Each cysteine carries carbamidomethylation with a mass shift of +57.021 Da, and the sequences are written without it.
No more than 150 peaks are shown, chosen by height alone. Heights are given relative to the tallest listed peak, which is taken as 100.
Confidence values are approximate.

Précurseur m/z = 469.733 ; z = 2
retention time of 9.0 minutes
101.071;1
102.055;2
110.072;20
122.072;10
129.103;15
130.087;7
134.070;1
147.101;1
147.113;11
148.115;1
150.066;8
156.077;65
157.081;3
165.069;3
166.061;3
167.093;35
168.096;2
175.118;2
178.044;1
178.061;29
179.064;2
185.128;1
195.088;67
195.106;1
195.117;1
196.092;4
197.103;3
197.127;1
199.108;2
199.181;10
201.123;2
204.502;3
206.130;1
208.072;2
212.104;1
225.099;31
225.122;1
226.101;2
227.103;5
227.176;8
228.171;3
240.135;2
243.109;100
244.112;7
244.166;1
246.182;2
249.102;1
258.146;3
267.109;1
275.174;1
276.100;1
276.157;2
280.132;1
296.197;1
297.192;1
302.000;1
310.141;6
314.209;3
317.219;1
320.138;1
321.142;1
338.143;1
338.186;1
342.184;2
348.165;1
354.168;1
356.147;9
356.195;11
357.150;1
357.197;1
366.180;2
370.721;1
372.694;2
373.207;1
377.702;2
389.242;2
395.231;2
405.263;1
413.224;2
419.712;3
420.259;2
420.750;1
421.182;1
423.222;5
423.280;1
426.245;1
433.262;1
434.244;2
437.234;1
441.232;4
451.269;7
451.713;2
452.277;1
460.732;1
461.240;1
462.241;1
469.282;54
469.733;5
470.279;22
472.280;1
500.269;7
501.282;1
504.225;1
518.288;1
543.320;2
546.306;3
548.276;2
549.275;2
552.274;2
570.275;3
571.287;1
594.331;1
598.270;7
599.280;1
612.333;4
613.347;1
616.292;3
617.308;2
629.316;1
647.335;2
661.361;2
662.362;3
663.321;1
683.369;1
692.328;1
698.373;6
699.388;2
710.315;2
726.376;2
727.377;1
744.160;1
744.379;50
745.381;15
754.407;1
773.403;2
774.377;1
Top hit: GHPET[Formyl]LEK, 0.90
Formula: C40H63N11O15
Theoretical neutral mass: 937.4505 Da
Intensity explained: 34%
Backbone bonds with an ion: 7 of 7
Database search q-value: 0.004
Neutral mass: 937.451 Da
Stretches of unproven order: none
Ion assignments: 102.055 Imm-E, 110.072 Imm-H, 129.103 y1-18, 130.087 y1-17, 147.113 y1, 148.115 y1 iso1, 167.093 a2, 168.096 a2 iso1, 195.088 b2, 196.092 b2 iso1, 258.146 y2-18, 276.157 y2, 356.147 internal PET[Formyl], 357.150 internal PET[Formyl] iso1, 372.694 y6^2+, 389.242 y3, 421.182 b4, 441.232 y7^2+, 460.732 precursor-18^2+, 469.733 precursor^2+, 500.269 y4-18, 518.288 y4, 629.316 y5-18, 647.335 y5, 663.321 b6, 726.376 y6-18, 727.377 y6-18 iso1, 744.379 y6, 745.381 y6 iso1

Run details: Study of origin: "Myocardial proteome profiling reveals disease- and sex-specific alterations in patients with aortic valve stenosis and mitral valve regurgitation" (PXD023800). The sample was obtained from Homo sapiens. Recorded for this sample: run type: pooled QC; method: Q Exactive HF-X, label-free data-dependent acquisition, unfractionated. Enzyme: trypsin. Fragmentation used: HCD.